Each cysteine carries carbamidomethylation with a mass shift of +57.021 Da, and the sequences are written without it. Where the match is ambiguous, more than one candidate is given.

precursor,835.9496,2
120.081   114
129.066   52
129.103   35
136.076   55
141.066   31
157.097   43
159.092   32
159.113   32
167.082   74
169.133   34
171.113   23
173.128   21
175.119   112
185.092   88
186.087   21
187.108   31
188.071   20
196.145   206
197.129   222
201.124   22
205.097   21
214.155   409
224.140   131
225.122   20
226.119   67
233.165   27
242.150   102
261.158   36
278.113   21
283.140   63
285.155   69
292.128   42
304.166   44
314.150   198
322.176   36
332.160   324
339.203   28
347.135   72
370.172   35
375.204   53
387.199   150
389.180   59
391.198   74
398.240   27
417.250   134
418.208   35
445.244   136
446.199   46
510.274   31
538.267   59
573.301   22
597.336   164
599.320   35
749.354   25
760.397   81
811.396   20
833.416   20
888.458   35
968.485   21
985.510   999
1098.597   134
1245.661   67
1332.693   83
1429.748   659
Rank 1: QLPSFLPQYPIPDR (99%)
Mods: none; Chemical formula: C79H119N19O21; Monoisotopic mass: 1669.8828 Da; Mass error: +1.1 ppm; Intensity explained: 74%; Observed mass: 1669.885 Da; Residues whose order the peaks leave open: Q1-L2, P10-I11, P12-D13
Annotation:
immonium F	120.081
immonium Y	136.076
internal-PS-CO	157.097
internal-PS-H2O	167.082
y1	175.119
internal-PS	185.092
a2	214.155
b2-H2O	224.140
b2-NH3	225.122
internal-PQ	226.119
internal-FL-CO	233.165
b2	242.150
internal-FL	261.158
internal-QY	292.128
internal-PSF-H2O	314.150
b3-NH3	322.176
internal-PSF	332.160
b3	339.203
y3-NH3	370.172
y3	387.199
internal-PQY	389.180
internal-LPSF	445.244
b5	573.301
y5	597.336
internal-PQYPI	599.320
y6	760.397
y7	888.458
y8-NH3	968.485
y8	985.510
y9	1098.597
y10	1245.661
y11	1332.693
y12	1429.748

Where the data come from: Sample origin: Mus musculus. Testis lysates immunoprecipitated with anti-ASZ1 or rabbit IgG on Protein A agarose; SDS elution, SP3 trypsin digestion; C18 PepMap 35-min gradient; Q Exactive HF-X, top-10 HCD DDA. Recorded for this sample: material: testis; genotype: wild type; time: adult; extract: immunoprecipitate. Digestion: trypsin. Fragment m/z values are singly charged equivalents where a charge could be assigned, and as recorded otherwise.